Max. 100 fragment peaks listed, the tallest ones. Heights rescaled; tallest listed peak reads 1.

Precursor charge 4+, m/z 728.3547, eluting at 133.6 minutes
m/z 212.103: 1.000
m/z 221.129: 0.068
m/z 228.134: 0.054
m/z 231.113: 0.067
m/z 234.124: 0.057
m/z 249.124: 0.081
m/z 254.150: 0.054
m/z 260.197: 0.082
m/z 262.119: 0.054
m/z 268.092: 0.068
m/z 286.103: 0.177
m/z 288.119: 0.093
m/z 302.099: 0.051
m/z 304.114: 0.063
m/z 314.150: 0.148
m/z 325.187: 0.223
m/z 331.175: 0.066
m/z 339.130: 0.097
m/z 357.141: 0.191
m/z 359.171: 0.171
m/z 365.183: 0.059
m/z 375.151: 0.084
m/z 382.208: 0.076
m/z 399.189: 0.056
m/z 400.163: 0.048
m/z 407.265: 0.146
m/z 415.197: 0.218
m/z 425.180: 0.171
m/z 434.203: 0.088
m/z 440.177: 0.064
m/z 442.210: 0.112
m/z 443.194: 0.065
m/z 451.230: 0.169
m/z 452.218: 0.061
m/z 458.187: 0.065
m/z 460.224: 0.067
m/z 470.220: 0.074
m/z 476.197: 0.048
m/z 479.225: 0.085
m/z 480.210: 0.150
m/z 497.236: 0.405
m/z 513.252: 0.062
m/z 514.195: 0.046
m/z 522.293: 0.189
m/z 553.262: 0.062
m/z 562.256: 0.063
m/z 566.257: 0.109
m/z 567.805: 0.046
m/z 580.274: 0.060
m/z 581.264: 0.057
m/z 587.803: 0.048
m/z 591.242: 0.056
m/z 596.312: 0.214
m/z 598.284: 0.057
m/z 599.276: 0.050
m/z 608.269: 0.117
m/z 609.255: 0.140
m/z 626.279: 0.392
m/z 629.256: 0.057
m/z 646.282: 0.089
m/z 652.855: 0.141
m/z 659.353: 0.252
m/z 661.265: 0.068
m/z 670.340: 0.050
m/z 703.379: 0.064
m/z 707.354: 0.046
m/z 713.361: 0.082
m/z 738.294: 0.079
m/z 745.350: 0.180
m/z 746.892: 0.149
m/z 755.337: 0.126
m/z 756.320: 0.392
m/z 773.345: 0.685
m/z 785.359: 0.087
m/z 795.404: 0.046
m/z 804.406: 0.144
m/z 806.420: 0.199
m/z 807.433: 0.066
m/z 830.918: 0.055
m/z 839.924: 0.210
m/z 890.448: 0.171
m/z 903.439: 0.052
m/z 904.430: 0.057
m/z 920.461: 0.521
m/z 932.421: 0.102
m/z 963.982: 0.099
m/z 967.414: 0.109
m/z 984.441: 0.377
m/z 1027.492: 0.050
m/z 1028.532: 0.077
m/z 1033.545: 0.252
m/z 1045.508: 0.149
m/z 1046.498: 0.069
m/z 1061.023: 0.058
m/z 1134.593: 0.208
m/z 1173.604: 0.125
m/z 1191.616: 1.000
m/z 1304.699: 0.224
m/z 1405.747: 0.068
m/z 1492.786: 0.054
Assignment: PNLGDEFPNFTADSTIGTINFHDFIK (99%)
Formula: C133H192N32O42
Calculated monoisotopic mass: 2909.3872 Da
Precursor error: +0.9 ppm
Share of listed intensity explained: 77%
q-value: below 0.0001
From protein: Thioredoxin domain-containing protein (NEMVEDRAFT_v1g234225, A7RMT9)
Location: 2-27
Organism: Nematostella vectensis
Stretches of unproven order: P1-N2, P8-N9, I25-K26
Peak annotations: 212.103 (b(2)), 1191.616 (y(10)), 773.345 (b(7)), 920.461 (y(7)), 497.236 (b(5)), 626.279 (b(6)), 756.320 (b(7)-NH3), 984.441 (b(9)), 1033.545 (y(8)), 659.353 (y(5)), 1304.699 (y(11)), 325.187 (b(3)), 596.312 (y(10)++), 839.924 (y(15)++), 1134.593 (y(9)), 806.420 (y(6)), 522.293 (y(4)), 745.350 (a(7)), 286.103 (internal DST-H2O), 359.171 (internal FPN), 890.448 (y(16)++), 480.210 (b(5)-NH3), 746.892 (y(13)++), 407.265 (y(3)), 804.406 (y(14)++), 652.855 (y(11)++), 609.255 (b(6)-NH3), 755.337 (b(7)-H2O), 1173.604 (y(10)-H2O), 608.269 (b(6)-H2O), 967.414 (b(9)-NH3), 963.982 (y(17)++), 288.119 (internal TAD), 646.282 (internal PNFTAD), 434.203 (internal NFTA), 479.225 (b(5)-H2O), 375.151 (internal TADS), 713.361 (y(19)+++), 260.197 (y(2)), 249.124 (internal FT), 382.208 (b(4)), 1405.747 (y(12)), 221.129 (internal FT-CO), 231.113 (internal FT-H2O), 703.379 (y(12)++), 304.114 (internal DST), 452.218 (y(7)-NH3++), 365.183 (b(4)-NH3), 1061.023 (y(19)-NH3++), 598.284 (a(6)), 234.124 (internal NF-CO), 830.918 (y(15)-H2O++), 262.119 (internal NF), 228.134 (internal NL), 1492.786 (y(13)), 903.439 (y(7)-NH3), 302.099 (internal GDE), 400.163 (internal FHD), 587.803 (y(10)-NH3++), 795.404 (y(14)-H2O++), 567.805 (y(9)++)

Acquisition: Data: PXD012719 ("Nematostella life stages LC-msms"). Sample source (organism): Nematostella vectensis. Digest: trypsin. Instrument: Q Exactive; fragmentation: HCD.